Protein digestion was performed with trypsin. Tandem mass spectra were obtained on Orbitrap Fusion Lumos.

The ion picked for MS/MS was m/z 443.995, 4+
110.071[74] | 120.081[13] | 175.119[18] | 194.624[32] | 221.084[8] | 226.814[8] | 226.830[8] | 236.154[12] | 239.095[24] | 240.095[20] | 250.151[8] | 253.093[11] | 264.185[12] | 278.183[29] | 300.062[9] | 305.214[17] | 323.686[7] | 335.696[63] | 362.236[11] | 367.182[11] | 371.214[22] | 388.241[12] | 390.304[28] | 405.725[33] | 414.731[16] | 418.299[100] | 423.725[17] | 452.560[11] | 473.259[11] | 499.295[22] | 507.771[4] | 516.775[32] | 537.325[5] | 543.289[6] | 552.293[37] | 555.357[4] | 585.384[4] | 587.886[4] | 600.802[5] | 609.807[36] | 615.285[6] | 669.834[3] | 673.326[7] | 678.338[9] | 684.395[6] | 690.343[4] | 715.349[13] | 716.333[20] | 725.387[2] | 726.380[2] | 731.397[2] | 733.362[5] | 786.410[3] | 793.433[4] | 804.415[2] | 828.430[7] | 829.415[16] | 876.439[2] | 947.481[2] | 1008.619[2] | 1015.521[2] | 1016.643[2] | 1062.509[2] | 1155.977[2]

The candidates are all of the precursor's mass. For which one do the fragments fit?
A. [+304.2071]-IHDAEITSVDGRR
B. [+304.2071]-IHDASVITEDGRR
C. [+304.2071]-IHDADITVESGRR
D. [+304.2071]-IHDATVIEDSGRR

Option: B; peptide: [+304.2071]-IHDASVITEDGRR. Looking at matched b and y ions, we get 13 for A, 18 for B, 13 for C and 13 for D.

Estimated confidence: 0.99
Peak labels:
immonium H 110.071
y1 175.119
y3++ 194.624
internal HD 253.093
b2++ 278.183
cleaved tag 305.214
b3++ 335.696
y6++ 367.182
b4++ 371.214
y3 388.241
a1 390.304
b5-H2O++ 405.725
b5++ 414.731
b1 418.299
y7++ 423.725
y12+++ 452.560
y8++ 473.259
y9-H2O++ 507.771
y9++ 516.775
y10-H2O++ 543.289
y10++ 552.293
b2 555.357
y11-H2O++ 600.802
y11++ 609.807
y5-NH3 615.285
y12++ 678.338
y6-H2O 715.349
y6-NH3 716.333
y6 733.362
y7-H2O 828.430
y7-NH3 829.415
y9-NH3 1015.521